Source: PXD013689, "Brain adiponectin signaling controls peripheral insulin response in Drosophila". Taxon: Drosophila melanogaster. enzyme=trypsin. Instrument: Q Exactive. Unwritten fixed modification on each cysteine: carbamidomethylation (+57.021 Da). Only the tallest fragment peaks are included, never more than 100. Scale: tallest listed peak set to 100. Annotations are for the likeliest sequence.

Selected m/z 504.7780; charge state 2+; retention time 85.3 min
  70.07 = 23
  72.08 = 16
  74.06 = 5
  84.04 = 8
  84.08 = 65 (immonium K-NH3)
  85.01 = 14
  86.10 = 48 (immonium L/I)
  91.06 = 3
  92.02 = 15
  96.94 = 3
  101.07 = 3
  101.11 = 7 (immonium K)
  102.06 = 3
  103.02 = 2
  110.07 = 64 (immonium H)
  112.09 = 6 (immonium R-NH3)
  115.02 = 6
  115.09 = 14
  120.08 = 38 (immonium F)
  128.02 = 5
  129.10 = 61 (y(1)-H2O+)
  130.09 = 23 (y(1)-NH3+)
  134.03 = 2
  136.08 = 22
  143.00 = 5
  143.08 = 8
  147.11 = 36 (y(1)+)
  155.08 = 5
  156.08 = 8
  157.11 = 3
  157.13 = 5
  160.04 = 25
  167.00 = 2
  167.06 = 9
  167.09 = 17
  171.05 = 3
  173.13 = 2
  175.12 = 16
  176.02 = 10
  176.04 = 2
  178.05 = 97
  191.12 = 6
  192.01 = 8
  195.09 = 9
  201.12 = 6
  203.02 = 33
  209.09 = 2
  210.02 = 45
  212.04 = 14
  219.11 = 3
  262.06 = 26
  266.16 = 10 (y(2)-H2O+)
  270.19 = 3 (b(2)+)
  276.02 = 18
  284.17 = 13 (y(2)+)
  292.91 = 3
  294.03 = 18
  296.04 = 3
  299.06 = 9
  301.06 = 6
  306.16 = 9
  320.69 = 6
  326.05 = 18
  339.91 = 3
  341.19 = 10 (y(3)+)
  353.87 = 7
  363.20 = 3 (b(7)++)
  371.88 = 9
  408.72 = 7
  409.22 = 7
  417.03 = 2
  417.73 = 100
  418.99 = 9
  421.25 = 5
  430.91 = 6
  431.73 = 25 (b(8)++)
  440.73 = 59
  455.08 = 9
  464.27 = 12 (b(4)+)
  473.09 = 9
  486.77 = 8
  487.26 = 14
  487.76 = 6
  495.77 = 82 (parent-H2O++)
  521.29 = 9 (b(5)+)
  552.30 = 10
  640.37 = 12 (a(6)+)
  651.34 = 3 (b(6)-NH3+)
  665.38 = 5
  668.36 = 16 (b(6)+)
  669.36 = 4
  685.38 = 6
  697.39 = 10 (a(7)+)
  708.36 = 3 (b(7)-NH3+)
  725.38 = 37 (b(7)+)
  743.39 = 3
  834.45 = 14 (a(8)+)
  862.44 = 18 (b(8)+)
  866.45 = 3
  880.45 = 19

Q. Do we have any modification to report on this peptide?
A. None.

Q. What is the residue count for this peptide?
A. 9 residues in total.

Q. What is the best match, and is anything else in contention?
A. RLGHGFGHK
Match confidence: 99%